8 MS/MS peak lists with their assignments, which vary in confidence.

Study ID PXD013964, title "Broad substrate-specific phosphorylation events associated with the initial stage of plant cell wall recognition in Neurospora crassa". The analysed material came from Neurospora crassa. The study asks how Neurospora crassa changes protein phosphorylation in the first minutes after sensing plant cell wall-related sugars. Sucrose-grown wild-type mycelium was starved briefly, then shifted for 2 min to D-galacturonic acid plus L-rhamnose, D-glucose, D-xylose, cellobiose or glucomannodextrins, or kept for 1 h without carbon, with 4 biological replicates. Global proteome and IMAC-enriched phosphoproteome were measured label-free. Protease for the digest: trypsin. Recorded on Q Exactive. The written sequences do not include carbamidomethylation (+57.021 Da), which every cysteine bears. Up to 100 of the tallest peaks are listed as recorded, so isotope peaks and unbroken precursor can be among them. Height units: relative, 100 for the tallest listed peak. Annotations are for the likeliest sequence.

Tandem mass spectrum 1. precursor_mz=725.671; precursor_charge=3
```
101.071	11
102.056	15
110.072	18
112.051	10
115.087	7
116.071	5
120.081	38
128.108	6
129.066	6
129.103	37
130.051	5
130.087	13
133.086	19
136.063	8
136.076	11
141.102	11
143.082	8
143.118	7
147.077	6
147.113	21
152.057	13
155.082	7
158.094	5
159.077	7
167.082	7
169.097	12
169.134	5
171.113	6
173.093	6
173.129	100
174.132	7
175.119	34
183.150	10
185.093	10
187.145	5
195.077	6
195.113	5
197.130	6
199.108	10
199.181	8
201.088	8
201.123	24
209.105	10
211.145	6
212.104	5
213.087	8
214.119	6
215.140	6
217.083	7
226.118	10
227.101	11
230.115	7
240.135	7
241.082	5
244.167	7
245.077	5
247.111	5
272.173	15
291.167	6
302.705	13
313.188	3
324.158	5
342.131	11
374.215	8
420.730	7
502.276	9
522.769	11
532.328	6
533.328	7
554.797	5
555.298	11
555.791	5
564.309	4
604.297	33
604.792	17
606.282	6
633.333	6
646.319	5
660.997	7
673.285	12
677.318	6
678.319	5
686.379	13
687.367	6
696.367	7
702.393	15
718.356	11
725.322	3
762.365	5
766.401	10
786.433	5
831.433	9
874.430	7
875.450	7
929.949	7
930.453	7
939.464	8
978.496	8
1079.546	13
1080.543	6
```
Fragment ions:
- 175.119: y1 +R
- 374.215: y3 +AQ
- 502.276: y4 +Q
- 702.393: y6 +SL
- 831.433: y7 +E
- 978.496: y8 +F
- 1079.546: y9 +T
- 696.367: y12^2 +PSK
- 201.123: b2 +SI
- 158.094: y1-17
- 687.367: y12-18^2
- 766.401: y14-98^2
- 874.430: y16-98^2
- 173.129: a2
- 313.188: internal-PSK
- 101.071: immonium Q
- 102.056: immonium E
- 120.081: immonium F
- 174.132: a2 13C
- 1080.543: y9 13C
Ranking: {"SIETDAS(ph)PSKTFESLQAQR": 0.90, "SIETDASPS(ph)KTFESLQAQR": 0.05}
These differ only in where the modification sits.
Chemical formula: C88H144N25O37P | Observed mass: 2173.991 Da

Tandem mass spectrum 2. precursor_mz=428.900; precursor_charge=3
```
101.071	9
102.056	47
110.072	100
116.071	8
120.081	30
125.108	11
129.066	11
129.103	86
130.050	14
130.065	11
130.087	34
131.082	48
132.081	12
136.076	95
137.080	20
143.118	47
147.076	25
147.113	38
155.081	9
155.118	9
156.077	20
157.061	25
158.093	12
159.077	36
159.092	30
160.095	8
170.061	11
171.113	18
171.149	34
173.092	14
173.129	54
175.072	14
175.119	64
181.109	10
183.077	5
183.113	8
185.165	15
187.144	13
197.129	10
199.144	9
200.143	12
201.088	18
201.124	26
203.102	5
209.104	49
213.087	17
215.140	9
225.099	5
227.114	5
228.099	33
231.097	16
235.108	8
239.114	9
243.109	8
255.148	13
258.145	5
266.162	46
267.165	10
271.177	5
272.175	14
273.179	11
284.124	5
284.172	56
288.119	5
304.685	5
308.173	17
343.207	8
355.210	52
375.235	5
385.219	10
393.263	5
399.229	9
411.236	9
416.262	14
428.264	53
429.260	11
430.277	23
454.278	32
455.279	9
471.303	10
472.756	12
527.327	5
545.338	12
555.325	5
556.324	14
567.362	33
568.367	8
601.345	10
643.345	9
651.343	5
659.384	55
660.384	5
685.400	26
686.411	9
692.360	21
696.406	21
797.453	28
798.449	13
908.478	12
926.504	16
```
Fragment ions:
- 147.113: y1 +K
- 284.172: y2 +H
- 355.210: y3 +A
- 454.278: y4 +V
- 567.362: y5 +L
- 696.406: y6 +E
- 797.453: y7 +T
- 399.229: y7^2
- 926.504: y8 +E
- 201.124: b2 +LS
- 129.103: y1-18
- 130.087: y1-17
- 266.162: y2-18
- 908.478: y8-18
- 183.113: b2-18
- 173.129: a2
- 288.119: internal-SAE
- 308.173: internal-VAH
- 102.056: immonium E
- 110.072: immonium H
- 267.165: y2-18 13C
- 455.279: y4 13C
- 568.367: y5 13C
- 798.449: y7 13C
Ranking: {"LSSAETELVAHK": 0.99}
Chemical formula: C55H93N15O20 | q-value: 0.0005 | Observed mass: 1283.678 Da

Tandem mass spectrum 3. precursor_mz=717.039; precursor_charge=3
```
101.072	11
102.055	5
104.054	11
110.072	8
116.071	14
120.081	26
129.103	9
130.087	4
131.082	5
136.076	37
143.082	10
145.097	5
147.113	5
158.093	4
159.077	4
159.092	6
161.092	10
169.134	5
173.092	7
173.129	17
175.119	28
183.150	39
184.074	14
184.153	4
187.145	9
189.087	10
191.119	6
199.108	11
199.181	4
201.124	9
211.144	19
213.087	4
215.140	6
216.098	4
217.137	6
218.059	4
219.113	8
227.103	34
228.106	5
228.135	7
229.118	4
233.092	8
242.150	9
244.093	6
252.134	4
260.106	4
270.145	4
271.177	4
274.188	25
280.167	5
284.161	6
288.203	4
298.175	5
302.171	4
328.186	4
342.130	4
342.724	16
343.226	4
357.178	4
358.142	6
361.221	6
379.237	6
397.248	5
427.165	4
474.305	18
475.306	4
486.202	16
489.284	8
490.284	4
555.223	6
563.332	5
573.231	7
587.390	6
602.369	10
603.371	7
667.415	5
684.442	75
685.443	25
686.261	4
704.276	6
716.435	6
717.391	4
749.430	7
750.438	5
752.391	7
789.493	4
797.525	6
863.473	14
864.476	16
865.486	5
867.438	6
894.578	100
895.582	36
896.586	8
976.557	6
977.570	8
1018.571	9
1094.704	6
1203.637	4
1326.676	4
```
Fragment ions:
- 175.119: y1 +R
- 288.203: y2 +I
- 474.305: y4 +SV
- 587.390: y5 +I
- 684.442: y6 +P
- 342.724: y6^2
- 797.525: y7 +L
- 894.578: y8 +P
- 1094.704: y10 +SL
- 189.087: b2 +ST
- 158.093: y1-17
- 271.177: y2-17
- 667.415: y6-17
- 161.092: a2
- 280.167: internal-SLP-18
- 298.175: internal-SLP
- 358.142: internal-PEM
- 397.248: internal-PISV
- 486.202: internal-PEMQ
- 573.231: internal-PEMQS
- 704.276: internal-PEMQSM
- 101.072: immonium Q
- 102.055: immonium E
- 104.054: immonium M
- 136.076: immonium Y
- 343.226: y6^2 13C
- 475.306: y4 13C
- 685.443: y6 13C
- 895.582: y8 13C
- 896.586: y8 13C2
Ranking: {"STPEMQSMYSLPLPISVIR": 0.99}
Chemical formula: C95H157N23O29S2 | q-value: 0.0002 | Observed mass: 2148.095 Da

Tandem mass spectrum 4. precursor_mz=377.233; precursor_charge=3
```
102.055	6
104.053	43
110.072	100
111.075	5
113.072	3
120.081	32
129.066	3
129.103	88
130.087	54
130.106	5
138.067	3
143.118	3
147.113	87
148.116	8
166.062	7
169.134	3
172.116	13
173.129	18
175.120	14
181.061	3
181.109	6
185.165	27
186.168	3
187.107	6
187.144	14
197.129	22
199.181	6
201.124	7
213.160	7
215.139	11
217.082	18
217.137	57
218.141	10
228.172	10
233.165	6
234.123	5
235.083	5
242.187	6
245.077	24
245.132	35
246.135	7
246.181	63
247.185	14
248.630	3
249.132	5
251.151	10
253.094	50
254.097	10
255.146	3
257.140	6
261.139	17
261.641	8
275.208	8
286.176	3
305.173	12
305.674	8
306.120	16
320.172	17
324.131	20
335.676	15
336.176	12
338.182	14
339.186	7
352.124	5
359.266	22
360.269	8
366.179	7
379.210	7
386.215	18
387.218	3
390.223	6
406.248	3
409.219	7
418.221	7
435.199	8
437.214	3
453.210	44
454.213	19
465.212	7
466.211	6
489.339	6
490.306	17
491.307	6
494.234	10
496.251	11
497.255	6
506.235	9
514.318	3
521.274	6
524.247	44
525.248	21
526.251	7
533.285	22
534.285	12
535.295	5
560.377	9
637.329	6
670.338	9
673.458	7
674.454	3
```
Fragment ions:
- 147.113: y1 +K
- 275.208: y2 +K
- 489.339: y4 +TL
- 560.377: y5 +A
- 673.458: y6 +L
- 129.103: y1-18
- 130.087: y1-17
- 187.107: a2
- 102.055: immonium E
- 130.106: y1-18 13C
- 148.116: y1 13C
Ranking: {"VDELLATLKK": 0.90}
Chemical formula: C51H92N12O16 | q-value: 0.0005 | Observed mass: 1128.677 Da

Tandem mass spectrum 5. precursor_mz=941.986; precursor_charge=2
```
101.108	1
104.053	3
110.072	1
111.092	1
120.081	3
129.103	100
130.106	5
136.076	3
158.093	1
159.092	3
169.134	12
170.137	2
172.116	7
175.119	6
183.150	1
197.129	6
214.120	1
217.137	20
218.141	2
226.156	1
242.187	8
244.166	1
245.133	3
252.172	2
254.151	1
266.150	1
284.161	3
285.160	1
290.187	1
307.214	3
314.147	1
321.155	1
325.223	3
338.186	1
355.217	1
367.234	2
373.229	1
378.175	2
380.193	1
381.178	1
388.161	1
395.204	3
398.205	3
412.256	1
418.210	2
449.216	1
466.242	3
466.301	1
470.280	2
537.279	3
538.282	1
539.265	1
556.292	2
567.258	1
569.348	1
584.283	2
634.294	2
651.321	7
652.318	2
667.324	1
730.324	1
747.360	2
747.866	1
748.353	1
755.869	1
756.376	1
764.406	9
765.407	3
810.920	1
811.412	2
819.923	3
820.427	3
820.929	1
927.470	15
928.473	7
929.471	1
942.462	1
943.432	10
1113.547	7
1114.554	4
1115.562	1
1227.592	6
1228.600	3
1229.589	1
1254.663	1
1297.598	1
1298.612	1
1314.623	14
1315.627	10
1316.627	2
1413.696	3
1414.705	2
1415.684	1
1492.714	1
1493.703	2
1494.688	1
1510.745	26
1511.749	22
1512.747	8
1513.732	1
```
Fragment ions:
- 175.119: y1 +R
- 338.186: y2 +Y
- 395.204: y3 +G
- 466.242: y4 +A
- 537.279: y5 +A
- 651.321: y6 +N
- 764.406: y7 +I
- 927.470: y8 +Y
- 1113.547: y9 +W
- 1227.592: y10 +N
- 1314.623: y11 +S
- 1413.696: y12 +V
- 1510.745: y13 +P
- 755.869: y13^2
- 819.923: y14^2 +K
- 245.133: b2 +ML
- 373.229: b3 +K
- 470.280: b4 +P
- 569.348: b5 +V
- 158.093: y1-17
- 321.155: y2-17
- 378.175: y3-17
- 449.216: y4-17
- 634.294: y6-17
- 1297.598: y11-17
- 747.360: y13-17^2
- 810.920: y14-18^2
- 811.412: y14-17^2
- 355.217: b3-18
- 217.137: a2
- 169.134: internal-PV-28
- 197.129: internal-PV
- 226.156: internal-KP
- 242.187: internal-LK
- 266.150: internal-PVS-18
- 284.161: internal-PVS
- 314.147: internal-NAAG
- 325.223: internal-KPV
- 388.161: internal-SNW
- 398.205: internal-PVSN
- 412.256: internal-KPVS
- 584.283: internal-PVSNW
- 101.108: immonium K
- 104.053: immonium M
- 136.076: immonium Y
- 159.092: immonium W
- 170.137: internal-PV-28 13C
- 218.141: a2 13C
- 538.282: y5 13C
- 747.866: y13-17^2 13C
- 765.407: y7 13C
- 820.427: y14^2 13C
- 820.929: y14^2 13C2
- 928.473: y8 13C
- 929.471: y8 13C2
- 1114.554: y9 13C
- 1115.562: y9 13C2
- 1228.600: y10 13C
- 1298.612: y11-17 13C
- 1315.627: y11 13C
- 1316.627: y11 13C2
- 1414.705: y12 13C
- 1511.749: y13 13C
- 1512.747: y13 13C2
Ranking: {"MLKPVSNWYINAAGYR": 0.99}
Chemical formula: C87H131N23O22S | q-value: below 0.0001 | Observed mass: 1881.957 Da

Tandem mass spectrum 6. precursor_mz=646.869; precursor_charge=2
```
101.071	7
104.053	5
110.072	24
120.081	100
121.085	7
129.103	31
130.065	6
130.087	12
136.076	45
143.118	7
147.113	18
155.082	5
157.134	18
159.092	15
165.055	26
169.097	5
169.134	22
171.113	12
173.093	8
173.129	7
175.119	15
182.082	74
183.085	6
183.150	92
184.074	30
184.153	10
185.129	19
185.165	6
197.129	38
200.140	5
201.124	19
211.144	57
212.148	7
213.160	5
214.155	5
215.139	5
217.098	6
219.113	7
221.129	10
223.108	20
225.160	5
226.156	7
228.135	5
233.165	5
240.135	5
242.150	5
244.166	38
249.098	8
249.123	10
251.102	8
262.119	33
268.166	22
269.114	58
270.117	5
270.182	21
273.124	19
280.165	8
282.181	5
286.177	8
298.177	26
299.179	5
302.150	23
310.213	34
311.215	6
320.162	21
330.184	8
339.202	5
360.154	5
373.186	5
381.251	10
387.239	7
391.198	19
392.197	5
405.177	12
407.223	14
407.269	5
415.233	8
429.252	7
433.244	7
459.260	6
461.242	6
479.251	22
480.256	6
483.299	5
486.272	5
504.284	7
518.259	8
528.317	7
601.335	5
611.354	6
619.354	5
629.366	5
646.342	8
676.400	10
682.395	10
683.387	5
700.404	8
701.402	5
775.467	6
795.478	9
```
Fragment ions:
- 147.113: y1 +K
- 244.166: y2 +P
- 407.223: y3 +Y
- 676.400: y6 +AVV
- 775.467: y7 +V
- 405.177: b3 +(ac)-TFN
- 518.259: b4 +L
- 129.103: y1-18
- 130.087: y1-17
- 226.156: y2-18
- 273.124: b2-18
- 120.081: immonium F
- 136.076: immonium Y
- 121.085: immonium F 13C
Ranking: {"(ac)-TFNLVAVVYPK": 0.99}
Chemical formula: C63H97N13O16 | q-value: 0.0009 | Observed mass: 1291.723 Da

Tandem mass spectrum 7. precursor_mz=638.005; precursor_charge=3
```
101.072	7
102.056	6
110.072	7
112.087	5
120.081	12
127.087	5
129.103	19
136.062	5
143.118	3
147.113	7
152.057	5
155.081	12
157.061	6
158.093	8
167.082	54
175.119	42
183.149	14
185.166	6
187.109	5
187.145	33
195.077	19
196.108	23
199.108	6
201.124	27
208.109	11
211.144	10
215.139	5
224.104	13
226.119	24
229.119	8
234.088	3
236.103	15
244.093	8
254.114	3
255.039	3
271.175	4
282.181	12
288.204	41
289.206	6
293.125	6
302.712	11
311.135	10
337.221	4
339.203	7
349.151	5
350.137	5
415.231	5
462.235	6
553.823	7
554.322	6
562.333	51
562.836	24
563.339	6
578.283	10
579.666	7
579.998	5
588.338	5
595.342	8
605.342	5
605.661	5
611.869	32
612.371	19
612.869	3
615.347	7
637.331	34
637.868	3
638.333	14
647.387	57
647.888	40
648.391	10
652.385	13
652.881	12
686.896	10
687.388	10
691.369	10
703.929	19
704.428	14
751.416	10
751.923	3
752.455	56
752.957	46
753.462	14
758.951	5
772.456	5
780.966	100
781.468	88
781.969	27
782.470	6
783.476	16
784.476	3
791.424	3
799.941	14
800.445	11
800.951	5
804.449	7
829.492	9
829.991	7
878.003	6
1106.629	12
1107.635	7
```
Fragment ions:
- 175.119: y1 +R
- 288.204: y2 +L
- 783.476: y7
- 562.333: y10^2 +PSR
- 611.869: y11^2 +V
- 647.387: y12^2 +A
- 703.929: y13^2 +L
- 752.455: y14^2 +P
- 780.966: y15^2 +G
- 829.492: y16^2 +P
- 255.039: b2 +SS(ph)
- 158.093: y1-17
- 271.175: y2-17
- 1106.629: y10-17
- 553.823: y10-17^2
- 772.456: y15-17^2
- 157.061: b2-98
- 254.114: b3-98
- 311.135: b4-98
- 127.087: internal-PG-28
- 155.081: internal-PG
- 183.149: internal-PL-28
- 187.145: internal-TL-28
- 199.108: internal-TP
- 201.124: internal-VT
- 211.144: internal-PL
- 215.139: internal-TL
- 282.181: internal-PLA
- 339.203: internal-GPLA
- 112.087: immonium R-17
- 289.206: y2 13C
- 554.322: y10-17^2 13C
- 562.836: y10^2 13C
- 563.339: y10^2 13C2
- 612.371: y11^2 13C
- 612.869: y11^2 13C2
- 647.888: y12^2 13C
- 648.391: y12^2 13C2
- 704.428: y13^2 13C
- 752.957: y14^2 13C
- 753.462: y14^2 13C2
- 781.468: y15^2 13C
- 781.969: y15^2 13C2
- 782.470: y15^2 13C3
- 784.476: y7 13C
- 829.991: y16^2 13C
- 1107.635: y10-17 13C
Ranking: {"SS(ph)PGPLAVPSRPVTPTLR": 0.75, "S(ph)SPGPLAVPSRPVTPTLR": 0.25}
These differ only in where the modification sits.
Observed mass: 1910.993 Da

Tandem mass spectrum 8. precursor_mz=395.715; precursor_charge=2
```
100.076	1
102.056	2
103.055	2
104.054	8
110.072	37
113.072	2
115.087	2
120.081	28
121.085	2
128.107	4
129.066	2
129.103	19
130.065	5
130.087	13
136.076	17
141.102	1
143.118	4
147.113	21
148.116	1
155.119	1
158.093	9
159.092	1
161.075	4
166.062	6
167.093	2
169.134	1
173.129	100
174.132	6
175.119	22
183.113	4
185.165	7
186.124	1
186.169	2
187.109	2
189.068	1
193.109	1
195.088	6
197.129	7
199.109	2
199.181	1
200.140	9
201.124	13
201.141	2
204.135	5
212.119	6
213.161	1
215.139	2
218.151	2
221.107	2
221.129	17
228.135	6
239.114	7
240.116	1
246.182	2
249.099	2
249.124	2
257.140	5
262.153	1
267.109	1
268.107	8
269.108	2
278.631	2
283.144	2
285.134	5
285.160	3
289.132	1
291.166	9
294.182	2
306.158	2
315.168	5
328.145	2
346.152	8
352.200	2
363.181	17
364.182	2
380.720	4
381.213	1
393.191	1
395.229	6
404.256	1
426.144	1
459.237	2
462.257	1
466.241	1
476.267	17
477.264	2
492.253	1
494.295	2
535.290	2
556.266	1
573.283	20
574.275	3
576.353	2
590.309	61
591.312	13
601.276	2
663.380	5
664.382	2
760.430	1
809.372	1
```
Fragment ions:
- 175.119: y1 +R
- 306.158: y2 +M
- 363.181: y3 +G
- 476.267: y4 +L
- 590.309: y5 +N
- 352.200: y6^2 +L
- 201.124: b2 +SL
- 315.168: b3 +N
- 158.093: y1-17
- 289.132: y2-17
- 346.152: y3-17
- 459.237: y4-17
- 573.283: y5-17
- 183.113: b2-18
- 173.129: a2
- 161.075: internal-GM-28
- 189.068: internal-GM
- 200.140: internal-LN-28
- 228.135: internal-LN
- 104.054: immonium M
- 174.132: a2 13C
- 201.141: internal-LN-28 13C
- 364.182: y3 13C
- 591.312: y5 13C
Ranking: {"SLNLGMR": 0.99}
Chemical formula: C32H59N11O10S | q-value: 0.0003 | Observed mass: 789.415 Da